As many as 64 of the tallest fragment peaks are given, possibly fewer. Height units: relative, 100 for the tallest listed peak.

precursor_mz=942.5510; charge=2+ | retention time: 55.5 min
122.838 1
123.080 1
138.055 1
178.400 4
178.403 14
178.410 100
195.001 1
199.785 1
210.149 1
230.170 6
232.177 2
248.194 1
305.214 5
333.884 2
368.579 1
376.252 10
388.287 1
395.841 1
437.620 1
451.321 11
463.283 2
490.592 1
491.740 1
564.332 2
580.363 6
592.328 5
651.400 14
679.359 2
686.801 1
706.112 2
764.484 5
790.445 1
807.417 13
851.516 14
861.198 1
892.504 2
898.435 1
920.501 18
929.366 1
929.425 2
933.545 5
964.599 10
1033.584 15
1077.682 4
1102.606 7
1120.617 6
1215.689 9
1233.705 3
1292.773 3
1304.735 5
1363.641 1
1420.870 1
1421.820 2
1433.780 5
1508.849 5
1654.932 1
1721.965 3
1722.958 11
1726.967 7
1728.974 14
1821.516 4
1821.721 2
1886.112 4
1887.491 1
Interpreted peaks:
305.21  whole tag
376.25  b(1)
451.32  y(1)
463.28  b(2)
564.33  a(3)
580.36  y(2)
592.33  b(3)
651.40  y(3)
679.36  b(4)
764.48  y(4)
807.42  b(5)
851.52  y(5)
892.50  a(6)
920.50  b(6)
933.55  parent-18^2+
964.60  y(6)
1033.58  b(7)
1077.68  y(7)
1102.61  b(8)-18
1120.62  b(8)
1215.69  b(9)-18
1233.71  b(9)
1292.77  y(9)
1304.74  b(10)
1421.82  y(10)
1433.78  b(11)
1508.85  y(11)
ID: (tmtpro)-ASESQILSIAEK(tmtpro) (99%)
Modifications: a TMTpro tag on the N-terminus and a TMTpro tag on K12 | Intensity explained: 48% | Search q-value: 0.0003 | Protein: Transport and Golgi organization protein 1 homolog (MIA3, Q5JRA6) | Precursor neutral mass: 1883.087 Da | Order not fixed by the main ion series: none

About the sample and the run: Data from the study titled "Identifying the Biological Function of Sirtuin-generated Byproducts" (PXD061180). Sample from Homo sapiens. Digested with trypsin. MS/MS on Orbitrap Fusion Lumos, fragmentation by HCD.